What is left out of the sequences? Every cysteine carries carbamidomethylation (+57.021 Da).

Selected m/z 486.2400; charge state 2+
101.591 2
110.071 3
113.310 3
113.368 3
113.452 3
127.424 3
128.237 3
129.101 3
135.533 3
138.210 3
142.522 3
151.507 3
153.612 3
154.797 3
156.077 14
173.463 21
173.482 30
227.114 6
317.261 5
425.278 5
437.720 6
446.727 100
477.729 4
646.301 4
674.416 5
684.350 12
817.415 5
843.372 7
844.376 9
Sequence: KCNATAVAH - highly likely
Elemental formula: C39H66N14O13S; Cleavages seen: 4 of 8
Peak assignments:
m/z 110.071: Imm-H
m/z 156.077: y1
m/z 227.114: y2
m/z 477.729: p-NH3^2+
m/z 646.301: b6
m/z 843.372: y8

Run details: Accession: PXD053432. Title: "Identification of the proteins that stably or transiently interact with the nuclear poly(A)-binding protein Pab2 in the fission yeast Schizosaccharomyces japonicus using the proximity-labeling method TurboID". The sample was taken from Schizosaccharomyces japonicus. Protease for the digest: trypsin. Instrument used: Orbitrap Fusion. Fragmentation used: HCD.